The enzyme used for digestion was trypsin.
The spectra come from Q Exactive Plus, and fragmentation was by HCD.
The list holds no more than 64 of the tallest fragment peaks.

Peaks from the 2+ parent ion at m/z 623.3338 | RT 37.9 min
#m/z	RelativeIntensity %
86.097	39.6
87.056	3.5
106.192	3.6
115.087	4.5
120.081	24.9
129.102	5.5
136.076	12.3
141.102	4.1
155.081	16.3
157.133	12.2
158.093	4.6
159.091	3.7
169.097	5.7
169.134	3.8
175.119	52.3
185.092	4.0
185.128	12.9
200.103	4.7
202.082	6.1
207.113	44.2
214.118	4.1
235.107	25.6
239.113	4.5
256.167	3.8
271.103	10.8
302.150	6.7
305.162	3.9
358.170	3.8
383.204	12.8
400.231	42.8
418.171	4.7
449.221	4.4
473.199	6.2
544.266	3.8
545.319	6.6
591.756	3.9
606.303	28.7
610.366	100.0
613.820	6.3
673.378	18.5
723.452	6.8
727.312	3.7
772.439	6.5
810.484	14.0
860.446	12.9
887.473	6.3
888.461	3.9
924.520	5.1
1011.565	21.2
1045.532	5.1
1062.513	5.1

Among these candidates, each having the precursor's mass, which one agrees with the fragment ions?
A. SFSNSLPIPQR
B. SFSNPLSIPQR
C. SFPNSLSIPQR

The answer is A.

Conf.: 99%
What each peak is:
86.097 → imm L/I
87.056 → imm N
120.081 → imm F
158.093 → y1-17
175.119 → y1
202.082 → int SN
207.113 → a2
235.107 → b2
383.204 → y3-17
400.231 → y3
418.171 → b4-18
610.366 → y5
723.452 → y6
810.484 → y7
924.520 → y8
1011.565 → y9